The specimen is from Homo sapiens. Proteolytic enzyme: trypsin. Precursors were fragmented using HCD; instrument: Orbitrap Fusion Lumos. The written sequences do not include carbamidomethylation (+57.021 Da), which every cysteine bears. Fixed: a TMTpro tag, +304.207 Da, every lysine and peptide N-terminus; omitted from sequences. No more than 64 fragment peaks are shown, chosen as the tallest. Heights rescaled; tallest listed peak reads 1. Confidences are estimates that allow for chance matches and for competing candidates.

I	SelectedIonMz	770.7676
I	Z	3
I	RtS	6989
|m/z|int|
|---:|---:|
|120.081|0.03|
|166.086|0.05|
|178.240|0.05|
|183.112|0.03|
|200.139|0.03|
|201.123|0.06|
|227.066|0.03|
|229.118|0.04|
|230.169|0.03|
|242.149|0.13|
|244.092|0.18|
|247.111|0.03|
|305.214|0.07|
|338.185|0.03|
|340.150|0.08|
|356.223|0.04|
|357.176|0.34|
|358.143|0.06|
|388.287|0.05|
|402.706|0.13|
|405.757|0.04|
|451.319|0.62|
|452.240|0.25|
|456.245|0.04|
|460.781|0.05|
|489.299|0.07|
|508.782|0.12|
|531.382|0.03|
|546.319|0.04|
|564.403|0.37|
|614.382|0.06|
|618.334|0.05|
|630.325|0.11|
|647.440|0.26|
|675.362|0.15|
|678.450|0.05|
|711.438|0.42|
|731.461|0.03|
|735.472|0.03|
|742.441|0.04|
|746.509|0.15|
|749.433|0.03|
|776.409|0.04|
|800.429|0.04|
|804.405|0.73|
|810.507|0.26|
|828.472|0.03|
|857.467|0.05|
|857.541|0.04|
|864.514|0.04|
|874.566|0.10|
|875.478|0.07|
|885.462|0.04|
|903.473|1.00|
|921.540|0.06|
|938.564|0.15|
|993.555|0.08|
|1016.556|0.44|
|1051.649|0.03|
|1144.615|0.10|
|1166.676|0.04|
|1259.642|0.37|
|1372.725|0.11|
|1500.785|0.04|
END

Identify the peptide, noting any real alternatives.
#1 PSGEEVLQDIQVM[+15.9949]LK - near certain

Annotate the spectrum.
201.123	EV-CO internal
229.118	EV internal
242.149	LQ internal
244.092	QD internal
247.111	VM[+15.9949] internal
305.214	cleaved tag
356.223	y3²⁺
357.176	LQD internal
405.757	y4²⁺
451.319	y1
456.245	VLQD internal
489.299	b2
546.319	b3
564.403	y2
647.440	y3-CH4SO
675.362	b4
711.438	y3
746.509	y4-CH4SO
749.433	parent-CH4SO³⁺
776.409	a5
804.405	b5
810.507	y4
874.566	y5-CH4SO
875.478	a6
885.462	b6-H2O
903.473	b6
921.540	y5-NH3
938.564	y5
1016.556	b7
1051.649	y6
1144.615	b8
1166.676	y7
1259.642	b9
1372.725	b10
1500.785	b11

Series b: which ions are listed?
b2, b3, b4, b5, b6, b7, b8, b9, b10 and b11.

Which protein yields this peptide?
DNA replication licensing factor MCM5 (MCM5, P33992), residues 115 to 129.